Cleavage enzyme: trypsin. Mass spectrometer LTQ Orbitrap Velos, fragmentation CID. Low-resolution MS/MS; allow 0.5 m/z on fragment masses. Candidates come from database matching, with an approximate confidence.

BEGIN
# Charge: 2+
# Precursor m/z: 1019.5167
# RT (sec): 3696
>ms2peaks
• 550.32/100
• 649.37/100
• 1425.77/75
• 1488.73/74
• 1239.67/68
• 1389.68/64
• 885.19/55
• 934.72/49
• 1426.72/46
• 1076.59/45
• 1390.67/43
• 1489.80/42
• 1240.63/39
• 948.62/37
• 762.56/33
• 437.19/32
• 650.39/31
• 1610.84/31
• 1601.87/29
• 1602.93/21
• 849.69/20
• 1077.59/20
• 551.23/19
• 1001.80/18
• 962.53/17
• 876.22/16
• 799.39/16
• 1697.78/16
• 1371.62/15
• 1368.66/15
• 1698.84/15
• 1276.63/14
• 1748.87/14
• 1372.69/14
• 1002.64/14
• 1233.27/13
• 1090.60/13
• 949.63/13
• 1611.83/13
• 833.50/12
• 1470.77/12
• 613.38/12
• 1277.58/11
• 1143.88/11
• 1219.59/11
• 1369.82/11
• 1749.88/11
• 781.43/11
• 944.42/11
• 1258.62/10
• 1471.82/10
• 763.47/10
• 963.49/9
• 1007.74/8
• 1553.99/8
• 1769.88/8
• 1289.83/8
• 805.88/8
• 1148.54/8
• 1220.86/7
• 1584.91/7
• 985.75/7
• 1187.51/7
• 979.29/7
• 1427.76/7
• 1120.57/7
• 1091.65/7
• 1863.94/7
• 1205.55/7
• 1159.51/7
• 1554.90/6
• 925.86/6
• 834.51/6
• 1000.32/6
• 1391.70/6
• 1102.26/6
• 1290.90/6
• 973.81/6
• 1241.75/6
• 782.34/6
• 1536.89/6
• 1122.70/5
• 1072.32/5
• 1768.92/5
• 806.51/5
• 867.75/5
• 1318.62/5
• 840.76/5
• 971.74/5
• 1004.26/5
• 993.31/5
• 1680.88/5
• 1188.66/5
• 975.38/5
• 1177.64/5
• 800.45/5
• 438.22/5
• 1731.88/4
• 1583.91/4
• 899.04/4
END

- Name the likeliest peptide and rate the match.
  AVVASGQGEYQDAIVLFDR 0.99

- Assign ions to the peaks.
  437.19 y3; 550.32 y4; 649.37 y5; 762.56 y6; 833.50 y7; 948.62 y8; 1076.59 y9; 1239.67 y10; 1368.66 y11; 1425.77 y12; 1610.84 y14; 805.88 y14++; 1697.78 y15; 849.69 y15++; 1768.92 y16; 885.19 y16++; 934.72 y17++; 613.38 b7; 799.39 b9; 962.53 b10; 1090.60 b11; 1205.55 b12; 1276.63 b13; 1389.68 b14; 1488.73 b15; 1601.87 b16; 1748.87 b17; 1863.94 b18; 1680.88 y15-NH3; 781.43 b9-H2O; 944.42 b10-H2O; 1187.51 b12-H2O; 1258.62 b13-H2O; 1371.62 b14-H2O; 1470.77 b15-H2O; 1583.91 b16-H2O; 1584.91 b16-NH3; 1731.88 b17-NH3; 1177.64 a12; 438.22 y3 iso1; 551.23 y4 iso1; 650.39 y5 iso1; 763.47 y6 iso1; 800.45 b9 iso1; 834.51 y7 iso1; 949.63 y8 iso1; 963.49 b10 iso1; 1077.59 y9 iso1; 1091.65 b11 iso1; 1240.63 y10 iso1; 1277.58 b13 iso1; 1369.82 y11 iso1; 1390.67 b14 iso1; 1426.72 y12 iso1; 1471.82 b15-H2O iso1; 1489.80 b15 iso1; 1602.93 b16 iso1; 1611.83 y14 iso1; 1698.84 y15 iso1; 1749.88 b17 iso1